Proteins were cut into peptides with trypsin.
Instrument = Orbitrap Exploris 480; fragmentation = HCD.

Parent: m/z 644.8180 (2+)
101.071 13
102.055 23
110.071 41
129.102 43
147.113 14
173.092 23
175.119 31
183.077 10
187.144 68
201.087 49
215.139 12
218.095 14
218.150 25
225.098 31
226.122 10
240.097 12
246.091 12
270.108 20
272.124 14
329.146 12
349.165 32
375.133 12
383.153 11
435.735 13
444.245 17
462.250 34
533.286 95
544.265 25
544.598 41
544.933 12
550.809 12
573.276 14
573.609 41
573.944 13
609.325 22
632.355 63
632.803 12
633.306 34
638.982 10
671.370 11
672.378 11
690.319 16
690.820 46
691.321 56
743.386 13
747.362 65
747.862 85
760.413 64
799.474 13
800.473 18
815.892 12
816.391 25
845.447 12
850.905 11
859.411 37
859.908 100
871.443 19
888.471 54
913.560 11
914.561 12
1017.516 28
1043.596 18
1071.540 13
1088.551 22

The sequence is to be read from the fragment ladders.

The neutral mass is 1287.621 Da for the 2+ precursor at m/z 644.8180.

In the y series, reading runs from the C-terminus and begins at water plus a proton (19.018):
y1 175.119: +156.101 = R
y 349.165: +174.046 = a gap (could be A + C, or S + S, in either order)
y 462.250: +113.085 = L/I
y 533.286: +71.036 = A
y 632.355: +99.069 = V
y 760.413: +128.058 = Q
y 888.471: +128.058 = Q
y 1017.516: +129.045 = E
y 1088.551: +71.035 = A
Last y -> MH+ (whole peptide): 200.08 = a gap (could be A + E, or C + P, in either order)

The b series is read from the N-terminus and starts from a proton (1.007):
b2 201.087: +200.080 = a gap (could be A + E, or C + P, in either order)
b3 272.124: +71.037 = A

These steps get as far as [200.080]AEQQVAL[174.046]R, leaving the gaps open. I and L are not distinguished.

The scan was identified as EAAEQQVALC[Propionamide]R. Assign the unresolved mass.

The gap of 200.080 is EA, calculated 200.080.
The gap of 174.046 is C[Propionamide], calculated 174.046.
Whole peptide: calculated 1287.624 Da, measured 1287.621.

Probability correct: 90%
Fragment matches:
101.071 → imm(Q)
102.055 → a1
173.092 → a2
175.119 → y1
183.077 → b2-H2O
201.087 → b2
272.124 → b3
329.146 → internal-AEQ
349.165 → y2
383.153 → b4-H2O
462.250 → y3
533.286 → y4
632.355 → y5
743.386 → y6-NH3
760.413 → y6
871.443 → y7-NH3
888.471 → y7
1017.516 → y8
1088.551 → y9